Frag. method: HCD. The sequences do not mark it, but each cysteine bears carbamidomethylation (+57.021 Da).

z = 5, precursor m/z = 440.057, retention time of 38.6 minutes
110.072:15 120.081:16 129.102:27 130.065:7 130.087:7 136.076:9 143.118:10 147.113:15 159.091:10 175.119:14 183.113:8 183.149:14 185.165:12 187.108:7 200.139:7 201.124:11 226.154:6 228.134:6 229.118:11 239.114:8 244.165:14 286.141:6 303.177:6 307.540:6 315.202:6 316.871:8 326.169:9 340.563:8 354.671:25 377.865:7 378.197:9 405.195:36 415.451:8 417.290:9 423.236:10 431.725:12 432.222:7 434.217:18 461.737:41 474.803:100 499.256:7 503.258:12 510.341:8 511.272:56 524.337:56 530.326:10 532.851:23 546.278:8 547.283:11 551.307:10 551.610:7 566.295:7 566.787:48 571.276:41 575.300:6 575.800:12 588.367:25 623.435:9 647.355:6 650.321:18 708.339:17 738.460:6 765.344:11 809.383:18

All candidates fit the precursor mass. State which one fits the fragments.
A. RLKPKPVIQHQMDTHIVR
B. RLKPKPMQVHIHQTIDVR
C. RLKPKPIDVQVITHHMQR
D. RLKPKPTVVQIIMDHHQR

Answer: C
Count of matched b and y ions: 3 for A, 2 for B, 18 for C and 6 for D.

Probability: 0.99
Matched peaks: 175.12 is y1 | 303.18 is y2 | 434.22 is y3 | 571.28 is y4 | 286.14 is y4(2+) | 708.34 is y5 | 354.67 is y5(2+) | 809.38 is y6 | 405.20 is y6(2+) | 461.74 is y7(2+) | 511.27 is y8(2+) | 575.30 is y9(2+) | 623.44 is b5 | 417.29 is b7(2+) | 474.80 is b8(2+) | 316.87 is b8(3+) | 524.34 is b9(2+) | 588.37 is b10(2+) | 566.30 is y9-18(2+) | 566.79 is y9-17(2+) | 200.14 is int. VQ-28 | 201.12 is int. ID-28 | 226.15 is int. KP | 228.13 is int. VQ | 229.12 is int. ID | 239.11 is int. TH | 326.17 is int. PID | 110.07 is imm(H)